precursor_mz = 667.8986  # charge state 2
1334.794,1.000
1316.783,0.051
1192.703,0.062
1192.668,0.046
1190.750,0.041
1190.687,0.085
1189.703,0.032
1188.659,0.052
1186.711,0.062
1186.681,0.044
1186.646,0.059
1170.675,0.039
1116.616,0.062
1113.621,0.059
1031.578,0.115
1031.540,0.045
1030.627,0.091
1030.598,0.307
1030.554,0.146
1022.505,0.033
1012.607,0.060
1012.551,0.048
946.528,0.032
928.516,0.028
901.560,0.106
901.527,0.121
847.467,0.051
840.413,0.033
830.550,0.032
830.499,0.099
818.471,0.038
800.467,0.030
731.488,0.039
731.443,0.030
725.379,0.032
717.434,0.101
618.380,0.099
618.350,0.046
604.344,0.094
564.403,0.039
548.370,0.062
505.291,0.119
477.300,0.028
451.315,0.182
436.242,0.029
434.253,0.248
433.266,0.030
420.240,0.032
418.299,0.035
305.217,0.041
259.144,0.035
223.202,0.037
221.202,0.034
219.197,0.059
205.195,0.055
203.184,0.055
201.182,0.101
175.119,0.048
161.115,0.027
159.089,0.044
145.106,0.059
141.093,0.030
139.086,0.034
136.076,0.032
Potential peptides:
#1 [iTRAQ8plex]-EALISQLTR, probability 99%
Modified residues: an iTRAQ 8-plex tag on the N-terminus | Elemental formula: C51[13C]7H103N16[15N]O18 | Calculated mass: 1333.7872 Da | Mass error: -3.4 ppm | Share of listed intensity explained: 40% | Cleavages seen: 5 of 8 | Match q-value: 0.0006 | Organism: Felis catus | Order taken from the database: S5-T8
Fragment annotation: 175.119 [y(1)]; 259.144 [y(2)-NH3]; 434.253 [b(1)]; 477.300 [a(2)]; 505.291 [b(2)]; 604.344 [y(5)]; 618.380 [b(3)]; 717.434 [y(6)]; 800.467 [b(5)-H2O]; 830.499 [y(7)]; 901.560 [y(8)]; 1334.794 [precursor]

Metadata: Biological source: Felis catus. Sample details: time: 7 days post-infection. The digestion used trypsin. The spectra were recorded on TripleTOF 5600.